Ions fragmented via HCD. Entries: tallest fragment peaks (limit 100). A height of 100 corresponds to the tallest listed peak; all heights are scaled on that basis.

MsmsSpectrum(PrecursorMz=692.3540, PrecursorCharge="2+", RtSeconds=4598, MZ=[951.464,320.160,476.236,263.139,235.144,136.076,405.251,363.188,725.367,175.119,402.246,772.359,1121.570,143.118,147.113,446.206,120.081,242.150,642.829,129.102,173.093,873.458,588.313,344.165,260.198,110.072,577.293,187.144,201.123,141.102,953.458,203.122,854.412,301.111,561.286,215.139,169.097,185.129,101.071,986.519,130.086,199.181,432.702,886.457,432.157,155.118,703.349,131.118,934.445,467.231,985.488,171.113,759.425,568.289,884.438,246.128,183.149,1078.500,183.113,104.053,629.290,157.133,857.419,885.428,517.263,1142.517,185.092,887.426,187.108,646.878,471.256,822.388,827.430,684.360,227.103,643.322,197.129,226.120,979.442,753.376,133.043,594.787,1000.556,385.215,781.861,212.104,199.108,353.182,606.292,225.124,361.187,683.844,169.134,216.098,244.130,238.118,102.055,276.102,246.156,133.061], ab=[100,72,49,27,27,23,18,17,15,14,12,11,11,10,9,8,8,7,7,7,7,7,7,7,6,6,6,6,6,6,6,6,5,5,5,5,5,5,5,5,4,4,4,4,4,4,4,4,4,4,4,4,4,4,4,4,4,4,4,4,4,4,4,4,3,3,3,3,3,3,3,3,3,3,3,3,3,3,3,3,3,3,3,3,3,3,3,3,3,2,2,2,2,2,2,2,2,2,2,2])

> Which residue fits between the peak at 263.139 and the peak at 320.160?
It works out to 57.021, which fits glycine (G) (residue mass 57.021).

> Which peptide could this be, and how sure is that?
VYGIPEHADNLR (very high)

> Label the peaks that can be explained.
y1 at 175.12, y3 at 402.25, y5 at 588.31, y6 at 725.37, y6²⁺ at 363.19, y7 at 854.41, y8 at 951.46, y8²⁺ at 476.24, y10 at 1121.57, y10²⁺ at 561.29, b2 at 263.14, b3 at 320.16, y3-NH3 at 385.22, y8-NH3 at 934.45, y8-H2O²⁺ at 467.23, b10-H2O at 1078.50, a2 at 235.14, p-NH3²⁺ at 683.84, GI-CO internal at 143.12, GI internal at 171.11, PE-CO internal at 199.11, PE internal at 227.10, imm. E at 102.06, imm. H at 110.07, imm. Y at 136.08

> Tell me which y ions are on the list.
y1, y3, y5, y6, y7, y8 and y10.

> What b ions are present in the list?
b2 and b3.

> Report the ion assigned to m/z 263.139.
The peak at m/z 263.139 is b2: the first 2 residues (VY), charge 1+.